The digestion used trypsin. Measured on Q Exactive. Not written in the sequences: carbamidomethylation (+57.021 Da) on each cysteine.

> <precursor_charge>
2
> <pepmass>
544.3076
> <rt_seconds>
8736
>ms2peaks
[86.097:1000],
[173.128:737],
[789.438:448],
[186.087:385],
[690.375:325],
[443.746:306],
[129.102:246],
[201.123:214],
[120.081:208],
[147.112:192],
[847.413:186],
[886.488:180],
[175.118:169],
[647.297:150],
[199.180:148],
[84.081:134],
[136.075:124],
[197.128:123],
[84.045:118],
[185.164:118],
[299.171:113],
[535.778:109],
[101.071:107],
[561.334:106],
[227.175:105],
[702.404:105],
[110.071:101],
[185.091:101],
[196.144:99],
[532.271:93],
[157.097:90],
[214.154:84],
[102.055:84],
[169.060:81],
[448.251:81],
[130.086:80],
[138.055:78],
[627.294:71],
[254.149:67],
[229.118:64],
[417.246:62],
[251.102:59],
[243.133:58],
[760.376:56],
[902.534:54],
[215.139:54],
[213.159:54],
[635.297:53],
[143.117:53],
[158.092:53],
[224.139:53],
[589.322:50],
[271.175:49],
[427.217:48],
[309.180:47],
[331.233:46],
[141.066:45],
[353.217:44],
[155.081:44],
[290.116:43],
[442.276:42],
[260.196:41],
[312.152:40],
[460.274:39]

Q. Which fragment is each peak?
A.
ion	m/z
E-H2O immonium	84.045
L/I immonium	86.097
E immonium	102.055
a2	158.092
b2-NH3	169.060
y1	175.118
b2	186.087
a3	271.175
b3	299.171
y4	448.251
y5	561.334
y6	690.375
y7	789.438
y8	902.534

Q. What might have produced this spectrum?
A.
  ANIVEIVSSR (0.95)
Another precursor seems to contribute: TVPSLEEALK [z=2] - y1 147.112, b2 201.123, y2 260.196, y3 331.233, y4 460.274, y6 702.404, y8 886.488